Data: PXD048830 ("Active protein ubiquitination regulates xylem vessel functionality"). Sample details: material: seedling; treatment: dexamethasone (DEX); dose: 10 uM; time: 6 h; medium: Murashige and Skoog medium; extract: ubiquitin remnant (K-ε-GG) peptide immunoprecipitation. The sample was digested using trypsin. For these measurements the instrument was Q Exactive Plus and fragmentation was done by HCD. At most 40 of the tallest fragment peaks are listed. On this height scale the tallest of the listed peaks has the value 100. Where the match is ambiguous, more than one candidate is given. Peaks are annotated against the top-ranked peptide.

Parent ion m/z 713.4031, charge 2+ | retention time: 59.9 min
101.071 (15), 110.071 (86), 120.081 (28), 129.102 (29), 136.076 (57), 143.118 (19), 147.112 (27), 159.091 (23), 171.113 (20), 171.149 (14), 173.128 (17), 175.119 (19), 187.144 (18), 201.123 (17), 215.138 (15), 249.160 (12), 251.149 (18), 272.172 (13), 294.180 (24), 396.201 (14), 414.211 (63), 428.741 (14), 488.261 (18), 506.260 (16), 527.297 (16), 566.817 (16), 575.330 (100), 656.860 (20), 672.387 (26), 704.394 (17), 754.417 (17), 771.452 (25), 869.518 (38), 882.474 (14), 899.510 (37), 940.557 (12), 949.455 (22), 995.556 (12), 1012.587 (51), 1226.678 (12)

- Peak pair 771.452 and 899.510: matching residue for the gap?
  gap=128.058; residue=glutamine (Q); residue mass=128.059

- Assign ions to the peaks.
  147.11 (y1), 294.18 (y2), 488.26 (y4), 672.39 (y6), 771.45 (y7), 899.51 (y8), 1012.59 (y9), 575.33 (y10(2+)), 656.86 (y11(2+)), 414.21 (b3), 527.30 (b4), 754.42 (b6), 995.56 (b9), 566.82 (b10(2+)), 129.10 (y1-H2O), 882.47 (y8-NH3), 396.20 (b3-H2O), 249.16 (a2), 704.39 (p-H2O(2+)), 143.12 (internal VA-CO), 171.11 (internal VA), 251.15 (internal HL), 101.07 (immonium Q), 110.07 (immonium H), 120.08 (immonium F), 136.08 (immonium Y)

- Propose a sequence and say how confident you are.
  * LYHLQVALGHFK (0.99)

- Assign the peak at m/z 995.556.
  m/z 995.556 is due to b9, that is, the first 9 residues (LYHLQVALG), charge 1+.